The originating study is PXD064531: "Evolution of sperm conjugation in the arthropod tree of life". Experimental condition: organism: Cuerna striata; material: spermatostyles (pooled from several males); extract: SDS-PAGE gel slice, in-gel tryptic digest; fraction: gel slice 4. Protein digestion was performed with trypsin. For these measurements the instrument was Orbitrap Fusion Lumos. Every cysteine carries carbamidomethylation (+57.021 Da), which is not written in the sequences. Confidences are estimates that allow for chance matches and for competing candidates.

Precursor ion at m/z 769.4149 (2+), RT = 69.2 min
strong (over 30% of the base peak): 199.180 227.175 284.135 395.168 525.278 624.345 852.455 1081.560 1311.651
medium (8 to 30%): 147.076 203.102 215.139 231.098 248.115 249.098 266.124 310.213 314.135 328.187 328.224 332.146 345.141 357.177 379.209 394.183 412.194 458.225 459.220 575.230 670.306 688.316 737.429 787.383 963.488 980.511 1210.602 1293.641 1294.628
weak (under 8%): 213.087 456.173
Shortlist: {"IITETQDIVLQHQ": 0.99}
Modifications: none
Chemical formula: C67H112N18O23
Precursor mass error: +0.3 ppm
Bonds covered: 11 of 12
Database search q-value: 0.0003
Neutral mass: 1536.815 Da
Specificity: one end was not made by the enzyme
Fragment matches:
| m/z | ion |
|---|---|
| 147.076 | y1 |
| 199.180 | a2 |
| 203.102 | TE-CO internal |
| 213.087 | TE-H2O internal |
| 215.139 | IT internal |
| 227.175 | b2 |
| 231.098 | TE internal |
| 266.124 | y2-H2O |
| 284.135 | y2 |
| 310.213 | b3-H2O |
| 314.135 | TET-H2O internal |
| 328.187 | DIV internal |
| 328.224 | b3 |
| 332.146 | TET internal |
| 345.141 | TQD internal |
| 357.177 | QDI internal |
| 379.209 | LQH internal |
| 394.183 | y3-H2O |
| 395.168 | y3-NH3 |
| 412.194 | y3 |
| 458.225 | TQDI internal |
| 525.278 | y4 |
| 624.345 | y5 |
| 737.429 | y6 |
| 852.455 | y7 |
| 963.488 | y8-NH3 |
| 980.511 | y8 |
| 1081.560 | y9 |
| 1210.602 | y10 |
| 1293.641 | y11-H2O |
| 1294.628 | y11-NH3 |
| 1311.651 | y11 |